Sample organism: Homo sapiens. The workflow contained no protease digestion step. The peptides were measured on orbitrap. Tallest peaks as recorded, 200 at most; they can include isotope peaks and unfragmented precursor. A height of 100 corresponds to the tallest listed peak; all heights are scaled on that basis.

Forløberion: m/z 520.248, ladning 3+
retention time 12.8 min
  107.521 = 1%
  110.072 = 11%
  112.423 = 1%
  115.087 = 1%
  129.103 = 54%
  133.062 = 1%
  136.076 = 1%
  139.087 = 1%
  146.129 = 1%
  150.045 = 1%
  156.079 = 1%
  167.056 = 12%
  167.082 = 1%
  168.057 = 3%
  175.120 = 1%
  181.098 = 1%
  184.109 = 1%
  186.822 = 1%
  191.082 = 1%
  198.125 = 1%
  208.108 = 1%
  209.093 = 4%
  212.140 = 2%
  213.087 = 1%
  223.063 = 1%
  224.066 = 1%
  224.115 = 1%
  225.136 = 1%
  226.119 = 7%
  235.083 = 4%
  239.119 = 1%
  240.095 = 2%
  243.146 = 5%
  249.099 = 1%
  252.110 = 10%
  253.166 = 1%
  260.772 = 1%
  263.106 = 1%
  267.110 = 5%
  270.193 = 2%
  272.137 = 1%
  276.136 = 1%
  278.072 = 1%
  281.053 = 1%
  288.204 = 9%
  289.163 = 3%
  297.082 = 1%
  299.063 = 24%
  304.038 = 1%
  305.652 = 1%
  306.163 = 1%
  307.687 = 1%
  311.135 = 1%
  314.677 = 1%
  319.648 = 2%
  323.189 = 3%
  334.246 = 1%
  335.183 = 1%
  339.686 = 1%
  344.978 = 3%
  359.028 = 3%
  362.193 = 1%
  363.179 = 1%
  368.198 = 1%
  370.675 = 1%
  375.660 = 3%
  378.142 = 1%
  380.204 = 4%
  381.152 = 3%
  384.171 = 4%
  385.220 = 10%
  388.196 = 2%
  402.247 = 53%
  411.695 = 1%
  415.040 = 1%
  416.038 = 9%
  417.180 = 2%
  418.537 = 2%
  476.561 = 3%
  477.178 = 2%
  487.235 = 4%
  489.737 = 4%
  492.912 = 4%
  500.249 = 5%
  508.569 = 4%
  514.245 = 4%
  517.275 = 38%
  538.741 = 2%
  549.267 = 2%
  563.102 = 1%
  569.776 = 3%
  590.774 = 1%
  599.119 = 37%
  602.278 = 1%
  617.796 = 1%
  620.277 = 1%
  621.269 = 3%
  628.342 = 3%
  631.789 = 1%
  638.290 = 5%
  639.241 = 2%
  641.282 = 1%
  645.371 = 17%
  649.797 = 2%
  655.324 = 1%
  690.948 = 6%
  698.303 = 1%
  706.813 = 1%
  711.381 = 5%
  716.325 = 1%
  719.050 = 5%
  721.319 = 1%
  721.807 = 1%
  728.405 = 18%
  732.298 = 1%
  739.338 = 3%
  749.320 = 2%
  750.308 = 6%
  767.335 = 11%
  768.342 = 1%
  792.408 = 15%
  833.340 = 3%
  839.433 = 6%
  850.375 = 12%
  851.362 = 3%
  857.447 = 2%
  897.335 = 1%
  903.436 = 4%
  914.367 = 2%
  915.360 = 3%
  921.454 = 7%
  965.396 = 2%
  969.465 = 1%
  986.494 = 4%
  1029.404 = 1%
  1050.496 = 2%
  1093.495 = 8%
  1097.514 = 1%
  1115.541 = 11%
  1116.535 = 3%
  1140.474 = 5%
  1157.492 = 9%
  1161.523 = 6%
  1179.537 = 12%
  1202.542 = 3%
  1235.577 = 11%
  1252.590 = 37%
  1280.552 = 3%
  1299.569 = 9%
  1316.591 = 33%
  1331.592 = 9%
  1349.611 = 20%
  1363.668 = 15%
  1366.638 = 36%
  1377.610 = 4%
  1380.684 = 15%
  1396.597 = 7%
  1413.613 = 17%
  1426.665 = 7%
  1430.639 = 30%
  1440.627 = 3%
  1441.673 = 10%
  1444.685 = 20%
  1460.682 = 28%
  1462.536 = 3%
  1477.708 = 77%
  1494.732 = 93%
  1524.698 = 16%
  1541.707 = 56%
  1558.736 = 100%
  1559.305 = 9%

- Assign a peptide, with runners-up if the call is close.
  {"KNHEEEM(ox)KDLRN": "99%"}

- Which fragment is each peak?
  1558.736 prec; 402.247 y3; 517.275 y4; 1252.590 y10-CH4SO; 1366.638 y11-CH4SO; 1316.591 y10; 1430.639 y11; 728.405 y6-CH4SO; 645.371 y5; 1413.613 y11-NH3; 792.408 y6; 850.375 b7-CH4SO; 1179.537 y9; 1115.541 y9-CH4SO; 767.335 b6; 110.072 Imm-H; 385.220 y3-NH3; 1157.492 b9; 1299.569 y10-NH3; 1093.495 b9-CH4SO; 921.454 y7; 226.119 b2-NH3; 750.308 b6-NH3; 1161.523 y9-H2O; 500.249 y4-NH3; 243.146 b2; 638.290 b5; 1140.474 b9-NH3; 384.171 b6++; 986.494 y8-CH4SO; 514.245 prec-H2O+++; 903.436 y7-H2O; 380.204 b3; 323.189 y5++; 1116.535 y9-CH4SO 13C; 381.152 internal NHE; 739.338 a6; 621.269 b5-NH3; 375.660 b6-NH3++; 628.342 y5-NH3; 289.163 y2; 857.447 y7-CH4SO; 649.797 y10-H2O++; 388.196 y6-NH3++; 319.648 b5++; 749.320 b6-H2O; 1050.496 y8; 914.367 b7; 620.277 b5-H2O; 133.062 y1; 272.137 y2-NH3; 362.193 b3-H2O; 363.179 b3-NH3; 314.677 y5-NH3++; 311.135 b5-NH3++; 897.335 b7-NH3; 706.813 y11-H2O++; 225.136 b2-H2O; 768.342 b6 13C

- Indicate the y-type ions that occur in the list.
  y1, y2, y3, y4, y5, y6, y7, y8, y9, y10 and y11.

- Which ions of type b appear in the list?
  b2, b3, b5, b6, b7 and b9.